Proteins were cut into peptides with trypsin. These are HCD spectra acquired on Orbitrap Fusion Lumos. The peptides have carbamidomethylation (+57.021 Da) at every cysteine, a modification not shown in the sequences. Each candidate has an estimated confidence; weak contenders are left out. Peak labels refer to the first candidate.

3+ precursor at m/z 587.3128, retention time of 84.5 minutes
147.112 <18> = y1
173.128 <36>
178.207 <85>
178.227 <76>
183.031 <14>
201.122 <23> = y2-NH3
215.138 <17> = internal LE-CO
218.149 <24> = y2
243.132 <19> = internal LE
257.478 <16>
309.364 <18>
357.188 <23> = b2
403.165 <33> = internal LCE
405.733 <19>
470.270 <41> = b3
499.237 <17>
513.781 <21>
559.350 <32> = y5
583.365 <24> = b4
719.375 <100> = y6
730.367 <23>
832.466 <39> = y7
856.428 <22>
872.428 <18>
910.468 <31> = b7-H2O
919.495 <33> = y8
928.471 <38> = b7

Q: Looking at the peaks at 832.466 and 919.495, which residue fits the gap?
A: Gap 87.029: serine (S), residue mass 87.032.

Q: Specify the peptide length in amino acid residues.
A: 14 residues long.

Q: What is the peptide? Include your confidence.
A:
1) K(+114.04)NILEESLCELVAK [0.99]

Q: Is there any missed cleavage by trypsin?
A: Zero.

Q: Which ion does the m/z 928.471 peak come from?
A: The peak at m/z 928.471 is the ion b7, which here means the first 7 residues (KNILEES), charge 1+.

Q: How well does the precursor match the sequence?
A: With a calculated m/z of 587.3135, the error comes to -1.1 ppm.

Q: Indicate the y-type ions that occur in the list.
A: y1, y2, y5, y6, y7 and y8.